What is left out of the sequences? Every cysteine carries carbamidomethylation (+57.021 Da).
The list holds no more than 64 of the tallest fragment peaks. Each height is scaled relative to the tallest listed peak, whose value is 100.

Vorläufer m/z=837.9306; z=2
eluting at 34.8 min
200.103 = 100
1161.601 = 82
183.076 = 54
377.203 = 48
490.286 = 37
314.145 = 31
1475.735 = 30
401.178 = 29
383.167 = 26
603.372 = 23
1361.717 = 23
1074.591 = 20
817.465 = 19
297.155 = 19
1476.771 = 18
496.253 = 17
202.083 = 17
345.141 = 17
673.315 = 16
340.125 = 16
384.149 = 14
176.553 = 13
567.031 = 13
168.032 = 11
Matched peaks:
m/z 377.203: y3+ +TEK
m/z 490.286: y4+ +L
m/z 603.372: y5+ +I
m/z 817.465: y7+ +VD
m/z 1161.601: y10+ +SQE
m/z 1361.717: y12+ +SI
m/z 200.103: b2+ +AQ
m/z 314.145: b3+ +N
m/z 401.178: b4+ +S
m/z 183.076: b2-NH3+
m/z 383.167: b4-H2O+
m/z 384.149: b4-NH3+
m/z 496.253: b5-H2O+
m/z 202.083: int(NS)
m/z 345.141: int(SQE)
Call: AQNSISQEVDILTEK (confidence 99%)
PTMs: none; Calculated mass: 1673.8472 Da; Error: -0.3 ppm; Intensity explained: 77%; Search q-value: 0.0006; Residues whose order the peaks leave open: A1-Q2, S6-E8, V9-D10, T13-K15

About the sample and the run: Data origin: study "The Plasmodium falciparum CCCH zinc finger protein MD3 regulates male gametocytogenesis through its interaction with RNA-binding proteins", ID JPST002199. The sample: organism: Plasmodium falciparum. The protein sample was treated with trypsin for digestion. Peptide fragmentation: HCD.